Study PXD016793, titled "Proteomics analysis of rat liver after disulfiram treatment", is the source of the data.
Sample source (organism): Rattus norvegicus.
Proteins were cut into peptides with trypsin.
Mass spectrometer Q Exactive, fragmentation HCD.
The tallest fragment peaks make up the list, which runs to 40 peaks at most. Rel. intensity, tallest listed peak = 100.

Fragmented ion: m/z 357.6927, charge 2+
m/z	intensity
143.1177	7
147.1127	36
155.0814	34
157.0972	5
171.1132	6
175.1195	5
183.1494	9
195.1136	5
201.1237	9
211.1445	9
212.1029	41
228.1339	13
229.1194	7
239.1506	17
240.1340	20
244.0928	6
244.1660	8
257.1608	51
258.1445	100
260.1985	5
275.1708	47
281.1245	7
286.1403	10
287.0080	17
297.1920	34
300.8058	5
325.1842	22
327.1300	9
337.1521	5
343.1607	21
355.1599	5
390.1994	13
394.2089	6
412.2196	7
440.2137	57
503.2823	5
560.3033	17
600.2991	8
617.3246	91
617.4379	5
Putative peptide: PGGLDQK (prob. 99%)
Elemental formula: C30H51N9O11
Monoisotopic mass: 713.3708 Da
Mass error: +0.1 ppm
Share of listed intensity explained: 82%
From protein: Calreticulin (Calr, P18418)
Position in protein: 114-120
Precursor neutral mass: 713.371 Da
Cleavage: one end was not made by the enzyme
Explained peaks: 143.1177 int GL-CO | 147.1127 y1 | 155.0814 b2 | 171.1132 int GL | 201.1237 int LD-CO | 212.1029 b3 | 228.1339 int GGL | 229.1194 int LD | 244.0928 int DQ | 257.1608 y2-H2O | 258.1445 y2-NH3 | 275.1708 y2 | 286.1403 int GLD | 297.1920 a4 | 325.1842 b4 | 343.1607 int GGLD | 390.1994 y3 | 412.2196 a5 | 440.2137 b5 | 503.2823 y4 | 560.3033 y5 | 600.2991 y6-NH3 | 617.3246 y6